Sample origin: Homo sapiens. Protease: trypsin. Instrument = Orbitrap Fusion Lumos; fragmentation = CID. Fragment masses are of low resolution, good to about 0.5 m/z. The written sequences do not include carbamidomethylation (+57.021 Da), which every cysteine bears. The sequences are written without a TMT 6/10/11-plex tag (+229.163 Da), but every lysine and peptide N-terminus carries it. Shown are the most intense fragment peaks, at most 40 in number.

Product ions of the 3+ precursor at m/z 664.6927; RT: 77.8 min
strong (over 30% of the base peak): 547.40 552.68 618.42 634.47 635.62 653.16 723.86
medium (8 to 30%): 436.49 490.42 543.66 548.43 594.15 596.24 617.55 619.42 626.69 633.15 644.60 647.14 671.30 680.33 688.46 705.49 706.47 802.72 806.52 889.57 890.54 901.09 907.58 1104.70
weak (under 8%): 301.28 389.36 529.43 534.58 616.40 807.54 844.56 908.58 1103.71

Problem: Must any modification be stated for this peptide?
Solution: None.

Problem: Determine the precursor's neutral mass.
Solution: Multiplying (m/z − 1.00728) by 3 gives a neutral mass of 1991.056 Da.

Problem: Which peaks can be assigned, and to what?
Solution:
m/z 389.36: y_3 +TLR
m/z 490.42: y_4 +T
m/z 547.40: y_5 +G
m/z 634.47: y_6 +S
m/z 705.49: y_7 +A
m/z 806.52: y_8 +T
m/z 907.58: y_9 +T
m/z 1103.71: y_11 +PV
m/z 552.68: y_11++
m/z 596.24: y_12++ +S
m/z 301.28: b_1 +A
m/z 618.42: b_4 +PGY
m/z 889.57: b_7 +PSS
m/z 594.15: b_10++ +PVT
m/z 644.60: b_11++ +T
m/z 680.33: b_12++ +A
m/z 723.86: b_13++ +S
m/z 802.72: b_15++ +GT
m/z 529.43: y_5-H2O
m/z 616.40: y_6-H2O
m/z 534.58: b_9-H2O++
m/z 635.62: b_11-H2O++
m/z 543.66: b_9++ or y_11-H2O++
m/z 548.43: y_5 M+1
m/z 619.42: b_4 M+1
m/z 807.54: y_8 M+1
m/z 908.58: y_9 M+1

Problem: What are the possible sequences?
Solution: APGYPSSPVTTASGTTLR (almost certain, 99%)

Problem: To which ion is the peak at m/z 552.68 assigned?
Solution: m/z 552.68 corresponds to y_11++, i.e. the last 11 residues (PVTTASGTTLR), charge 2+.

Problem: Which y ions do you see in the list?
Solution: y3, y4, y5, y6, y7, y8, y9, y11 and y12.